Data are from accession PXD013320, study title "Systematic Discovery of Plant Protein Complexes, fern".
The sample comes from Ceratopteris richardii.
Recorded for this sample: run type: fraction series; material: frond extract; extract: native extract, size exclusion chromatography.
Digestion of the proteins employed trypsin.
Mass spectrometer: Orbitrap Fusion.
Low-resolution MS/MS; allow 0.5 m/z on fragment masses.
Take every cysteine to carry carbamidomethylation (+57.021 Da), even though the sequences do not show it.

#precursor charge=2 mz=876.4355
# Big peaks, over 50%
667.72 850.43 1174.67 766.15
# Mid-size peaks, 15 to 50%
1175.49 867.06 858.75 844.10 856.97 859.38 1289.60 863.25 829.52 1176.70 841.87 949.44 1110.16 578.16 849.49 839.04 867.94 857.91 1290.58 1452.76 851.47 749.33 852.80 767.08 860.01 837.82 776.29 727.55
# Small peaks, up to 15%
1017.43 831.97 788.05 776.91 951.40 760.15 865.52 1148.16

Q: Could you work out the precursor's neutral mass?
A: 1750.856 Da; that is (m/z − 1.00728) times 2.

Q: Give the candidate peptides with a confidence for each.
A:
1) ISVYDPQVTADQIM(ox)R 99%

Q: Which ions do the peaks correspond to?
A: 578.16 b5, 749.33 y6, 776.29 y13++, 850.43 y7, 851.47 y7 13C, 867.06 p-H2O++, 949.44 y8, 1174.67 y10, 1175.49 y10 13C, 1289.60 y11, 1290.58 y11 13C, 1452.76 y12

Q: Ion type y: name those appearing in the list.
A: y6, y7, y8, y10, y11, y12 and y13.

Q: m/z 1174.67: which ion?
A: m/z: 1174.67 | Ion: y10 | Description: the last 10 residues (PQVTADQIMR), charge 1+

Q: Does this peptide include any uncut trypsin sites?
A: There are none.